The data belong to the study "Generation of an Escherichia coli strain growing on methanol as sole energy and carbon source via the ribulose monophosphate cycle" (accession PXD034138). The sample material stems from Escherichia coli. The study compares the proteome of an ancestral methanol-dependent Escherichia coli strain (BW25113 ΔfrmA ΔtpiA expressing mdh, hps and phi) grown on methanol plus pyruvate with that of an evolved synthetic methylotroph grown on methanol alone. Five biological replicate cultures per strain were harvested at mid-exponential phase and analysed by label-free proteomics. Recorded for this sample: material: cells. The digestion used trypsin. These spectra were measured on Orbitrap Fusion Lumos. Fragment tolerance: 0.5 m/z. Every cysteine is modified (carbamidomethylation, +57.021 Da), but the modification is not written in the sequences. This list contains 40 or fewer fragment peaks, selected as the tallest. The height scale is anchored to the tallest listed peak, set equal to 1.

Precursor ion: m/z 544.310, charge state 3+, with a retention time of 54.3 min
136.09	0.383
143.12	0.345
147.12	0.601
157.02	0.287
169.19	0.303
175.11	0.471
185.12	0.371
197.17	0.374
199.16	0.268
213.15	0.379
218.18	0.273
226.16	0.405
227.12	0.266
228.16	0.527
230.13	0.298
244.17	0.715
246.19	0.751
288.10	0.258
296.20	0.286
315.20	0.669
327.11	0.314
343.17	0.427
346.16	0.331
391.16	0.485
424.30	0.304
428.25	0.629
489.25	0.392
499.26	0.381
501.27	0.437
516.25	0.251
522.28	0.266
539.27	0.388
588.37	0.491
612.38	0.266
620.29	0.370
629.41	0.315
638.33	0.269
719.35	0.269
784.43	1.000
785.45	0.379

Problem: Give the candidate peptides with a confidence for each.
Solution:
1) TKDQFVQPVVKDVK 99%

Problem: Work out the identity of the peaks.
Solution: y1 147.12, y2 246.19, y4 489.25, y5 588.37, y7 784.43, b2 230.13, b5 620.29, b6 719.35, b9^2+ 522.28, y2-H2O 228.16, y7 isotope 785.45

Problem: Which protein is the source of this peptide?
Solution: Osmotically-inducible putative lipoprotein OsmE (osmE, P0ADB2), residues 27 to 40.

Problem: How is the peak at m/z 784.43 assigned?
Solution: m/z 784.43 is identified as y7, representing the last 7 residues (PVVKDVK), charge 1+.

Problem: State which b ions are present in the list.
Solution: b2, b5, b6 and b9.

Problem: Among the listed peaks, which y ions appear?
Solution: y1, y2, y4, y5 and y7.